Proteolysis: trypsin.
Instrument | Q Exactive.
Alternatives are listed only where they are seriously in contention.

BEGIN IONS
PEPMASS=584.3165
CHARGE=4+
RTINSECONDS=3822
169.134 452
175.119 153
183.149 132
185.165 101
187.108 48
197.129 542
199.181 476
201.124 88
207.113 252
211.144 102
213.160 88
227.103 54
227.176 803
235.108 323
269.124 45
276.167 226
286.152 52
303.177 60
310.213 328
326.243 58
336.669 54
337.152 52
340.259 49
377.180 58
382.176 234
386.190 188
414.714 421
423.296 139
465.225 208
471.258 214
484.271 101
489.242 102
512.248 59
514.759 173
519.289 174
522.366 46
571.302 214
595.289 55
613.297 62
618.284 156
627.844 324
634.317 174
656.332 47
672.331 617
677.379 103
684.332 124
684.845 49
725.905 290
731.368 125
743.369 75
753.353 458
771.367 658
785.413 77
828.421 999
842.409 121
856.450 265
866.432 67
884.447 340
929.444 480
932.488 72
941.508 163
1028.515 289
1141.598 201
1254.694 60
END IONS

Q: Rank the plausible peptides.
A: ERPETASLPVILVSAHDSSVAR (0.99)

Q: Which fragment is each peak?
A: 771.367 [b7], 929.444 [y9], 753.353 [b7-H2O], 884.447 [b8], 310.213 [internal LPV], 627.844 [y12^2], 725.905 [y14^2], 1028.515 [y10], 856.450 [a8], 571.302 [y11^2], 465.225 [y9^2], 1141.598 [y11], 386.190 [b7^2], 634.317 [y6], 519.289 [y5], 514.759 [y10^2], 175.119 [y1], 423.296 [internal LPVI], 684.332 [b6], 842.409 [y8], 677.379 [y13^2], 484.271 [y14^3], 743.369 [a7], 866.432 [b8-H2O], 613.297 [b5], 512.248 [b4], 326.243 [internal VIL], 377.180 [b7-H2O^2], 595.289 [b5-H2O], 286.152 [b2], 656.332 [a6], 522.366 [internal PVILV], 269.124 [b2-NH3]
Probable second peptide in the scan: SFFLPSPDTR, charge 2, m/z 583.80; its peaks: 235.108 [b2], 276.167 [y2], 382.176 [b3], 672.331 [y6], 785.413 [y7], 932.488 [y8]